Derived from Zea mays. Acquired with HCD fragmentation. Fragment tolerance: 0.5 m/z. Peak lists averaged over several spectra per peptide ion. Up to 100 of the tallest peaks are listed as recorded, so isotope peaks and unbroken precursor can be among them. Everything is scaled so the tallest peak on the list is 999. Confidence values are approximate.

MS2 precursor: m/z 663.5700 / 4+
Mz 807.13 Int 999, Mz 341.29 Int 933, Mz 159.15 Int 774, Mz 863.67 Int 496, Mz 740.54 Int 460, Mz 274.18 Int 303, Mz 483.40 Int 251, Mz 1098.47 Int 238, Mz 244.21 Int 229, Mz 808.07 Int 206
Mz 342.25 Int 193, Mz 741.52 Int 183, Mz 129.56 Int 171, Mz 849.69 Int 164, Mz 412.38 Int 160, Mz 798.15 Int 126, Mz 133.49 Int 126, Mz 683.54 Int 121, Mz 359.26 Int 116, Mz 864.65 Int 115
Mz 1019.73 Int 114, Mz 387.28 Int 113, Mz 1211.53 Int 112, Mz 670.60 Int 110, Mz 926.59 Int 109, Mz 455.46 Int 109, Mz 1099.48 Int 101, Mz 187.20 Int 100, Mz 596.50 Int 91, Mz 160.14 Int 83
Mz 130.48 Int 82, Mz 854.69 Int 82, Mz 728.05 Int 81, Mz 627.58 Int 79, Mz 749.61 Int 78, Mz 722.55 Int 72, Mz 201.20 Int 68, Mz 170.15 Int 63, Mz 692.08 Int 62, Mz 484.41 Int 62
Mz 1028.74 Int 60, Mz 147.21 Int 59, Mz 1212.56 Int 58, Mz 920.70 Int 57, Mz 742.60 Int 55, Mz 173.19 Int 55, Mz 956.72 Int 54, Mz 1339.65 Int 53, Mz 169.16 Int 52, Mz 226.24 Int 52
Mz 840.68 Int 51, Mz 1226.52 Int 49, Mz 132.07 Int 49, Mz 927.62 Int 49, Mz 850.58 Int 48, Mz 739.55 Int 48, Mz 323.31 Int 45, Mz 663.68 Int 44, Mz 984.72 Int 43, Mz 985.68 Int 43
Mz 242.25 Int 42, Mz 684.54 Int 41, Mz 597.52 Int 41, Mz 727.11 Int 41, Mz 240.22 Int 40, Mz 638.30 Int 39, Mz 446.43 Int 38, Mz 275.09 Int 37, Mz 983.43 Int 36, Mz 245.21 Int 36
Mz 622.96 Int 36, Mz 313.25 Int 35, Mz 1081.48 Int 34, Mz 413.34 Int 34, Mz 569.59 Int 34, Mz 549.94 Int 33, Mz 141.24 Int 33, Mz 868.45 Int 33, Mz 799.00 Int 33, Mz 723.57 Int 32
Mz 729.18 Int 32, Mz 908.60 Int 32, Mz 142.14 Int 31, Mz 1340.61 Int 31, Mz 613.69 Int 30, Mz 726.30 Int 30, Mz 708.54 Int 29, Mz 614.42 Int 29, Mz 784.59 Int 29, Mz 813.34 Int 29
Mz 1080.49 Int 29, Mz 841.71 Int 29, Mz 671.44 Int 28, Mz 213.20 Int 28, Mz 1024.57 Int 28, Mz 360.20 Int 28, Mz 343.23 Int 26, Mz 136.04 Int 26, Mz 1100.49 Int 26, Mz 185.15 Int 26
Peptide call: SADIKPSTSHNDEDDLWGSIAAPPK
Est. probability: 0.99
Other candidates: none close
Modifications: none | Elemental formula: C114H175N31O42 | Explained intensity: 51% | Cleavages seen: 13 of 24
Marked peaks:
- 141.24: b2-H2O
- 147.21: y1
- 226.24: y2-H2O
- 242.25: y5(2+)
- 244.21: y2
- 274.18: b3
- 323.31: y3-H2O
- 341.29: y3
- 359.26: a4
- 387.28: b4
- 412.38: y4
- 413.34: y4 isotope
- 483.40: y5
- 484.41: y5 isotope
- 596.50: y6
- 597.52: y6 isotope
- 683.54: y7
- 684.54: y7 isotope
- 722.55: y8-H2O
- 740.54: y8
- 741.52: y8 isotope
- 807.13: b15(2+)
- 854.69: b16-H2O(2+)
- 863.67: b16(2+)
- 908.60: y9-H2O
- 926.59: y9
- 927.62: y9 isotope
- 1019.73: b19-H2O(2+)
- 1024.57: b10